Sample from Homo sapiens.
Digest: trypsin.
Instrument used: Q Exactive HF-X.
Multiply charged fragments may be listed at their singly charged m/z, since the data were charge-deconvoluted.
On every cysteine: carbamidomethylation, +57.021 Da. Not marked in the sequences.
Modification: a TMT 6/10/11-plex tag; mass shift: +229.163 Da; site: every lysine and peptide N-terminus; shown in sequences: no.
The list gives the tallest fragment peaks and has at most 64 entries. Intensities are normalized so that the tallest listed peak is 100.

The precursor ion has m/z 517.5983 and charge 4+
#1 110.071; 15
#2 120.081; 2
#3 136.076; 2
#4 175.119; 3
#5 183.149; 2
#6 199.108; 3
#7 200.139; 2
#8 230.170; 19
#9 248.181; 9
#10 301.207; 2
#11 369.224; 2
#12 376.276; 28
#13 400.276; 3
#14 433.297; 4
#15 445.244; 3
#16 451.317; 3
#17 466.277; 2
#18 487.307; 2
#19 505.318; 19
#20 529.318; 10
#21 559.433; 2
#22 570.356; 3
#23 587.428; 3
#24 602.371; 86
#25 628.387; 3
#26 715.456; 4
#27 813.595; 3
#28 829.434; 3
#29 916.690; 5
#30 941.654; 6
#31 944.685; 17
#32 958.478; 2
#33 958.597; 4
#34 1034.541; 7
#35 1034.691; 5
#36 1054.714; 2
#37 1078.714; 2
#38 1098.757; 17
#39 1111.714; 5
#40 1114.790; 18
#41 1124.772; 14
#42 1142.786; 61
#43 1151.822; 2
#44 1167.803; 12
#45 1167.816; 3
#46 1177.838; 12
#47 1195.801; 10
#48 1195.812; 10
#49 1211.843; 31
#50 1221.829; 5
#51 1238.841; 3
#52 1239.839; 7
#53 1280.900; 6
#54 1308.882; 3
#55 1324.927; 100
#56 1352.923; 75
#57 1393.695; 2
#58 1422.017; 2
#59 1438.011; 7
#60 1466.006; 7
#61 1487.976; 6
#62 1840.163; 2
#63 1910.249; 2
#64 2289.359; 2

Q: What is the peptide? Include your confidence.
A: KKPTPIIPEK
Conf.: confident
Not ruled out: none

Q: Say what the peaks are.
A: 199.108 (internal-PT) | 230.170 (cleaved tag) | 376.276 (y1) | 487.307 (y2-H2O) | 505.318 (y2) | 559.433 (a1) | 587.428 (b1) | 602.371 (y3) | 715.456 (y4) | 916.690 (a2) | 944.685 (b2) | 1114.790 (a4) | 1124.772 (b4-H2O) | 1142.786 (b4) | 1211.843 (a5) | 1221.829 (b5-H2O) | 1239.839 (b5) | 1324.927 (a6) | 1352.923 (b6) | 1438.011 (a7) | 1466.006 (b7)

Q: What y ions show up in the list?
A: y1, y2, y3 and y4.

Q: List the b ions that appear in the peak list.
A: b1, b2, b4, b5, b6 and b7.

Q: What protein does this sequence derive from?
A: Cordon-bleu protein-like 1 (COBLL1, Q53SF7), residues 136 to 145.